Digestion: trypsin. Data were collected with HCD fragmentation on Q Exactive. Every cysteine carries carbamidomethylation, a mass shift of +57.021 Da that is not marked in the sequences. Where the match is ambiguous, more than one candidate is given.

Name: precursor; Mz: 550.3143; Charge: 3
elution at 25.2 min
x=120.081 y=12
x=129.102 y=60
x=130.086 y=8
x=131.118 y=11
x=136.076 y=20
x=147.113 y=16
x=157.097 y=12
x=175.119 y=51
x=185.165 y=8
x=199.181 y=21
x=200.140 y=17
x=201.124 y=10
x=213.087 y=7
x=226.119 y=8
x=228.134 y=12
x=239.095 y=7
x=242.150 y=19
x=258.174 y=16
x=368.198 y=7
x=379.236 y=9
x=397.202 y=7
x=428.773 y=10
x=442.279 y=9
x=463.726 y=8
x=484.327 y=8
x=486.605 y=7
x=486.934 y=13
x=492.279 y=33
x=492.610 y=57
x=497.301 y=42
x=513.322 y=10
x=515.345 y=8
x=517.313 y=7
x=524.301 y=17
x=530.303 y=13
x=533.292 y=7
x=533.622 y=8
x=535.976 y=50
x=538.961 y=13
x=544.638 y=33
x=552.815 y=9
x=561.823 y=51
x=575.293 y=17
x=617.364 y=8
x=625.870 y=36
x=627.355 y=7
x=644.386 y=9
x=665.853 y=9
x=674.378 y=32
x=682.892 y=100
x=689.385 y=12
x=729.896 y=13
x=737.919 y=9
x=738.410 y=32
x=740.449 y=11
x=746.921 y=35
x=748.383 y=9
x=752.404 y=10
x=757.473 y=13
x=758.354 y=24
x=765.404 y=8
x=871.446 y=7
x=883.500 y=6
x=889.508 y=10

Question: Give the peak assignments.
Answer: 129.102 is a1 | 157.097 is b1 | 175.119 is y1 | 258.174 is y4^2 | 379.236 is y6^2 | 397.202 is b6^2 | 428.773 is y7^2 | 497.301 is y8^2 | 515.345 is y4 | 544.638 is parent-17^3 | 552.815 is y9-18^2 | 561.823 is y9^2 | 625.870 is y10^2 | 627.355 is y5-17 | 644.386 is y5 | 674.378 is y11-17^2 | 682.892 is y11^2 | 738.410 is y12-17^2 | 740.449 is y6-17 | 746.921 is y12^2 | 757.473 is y6

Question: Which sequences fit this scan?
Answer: [Carbamyl]-LQNKEHVIEALRR
ID confidence: strong, 90%
Lower-ranked matches: -

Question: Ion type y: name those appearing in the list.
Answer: y1, y4, y5, y6, y7, y8, y9, y10, y11 and y12.

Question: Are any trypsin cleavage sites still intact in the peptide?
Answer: Uncut after K4 and R12; total 2.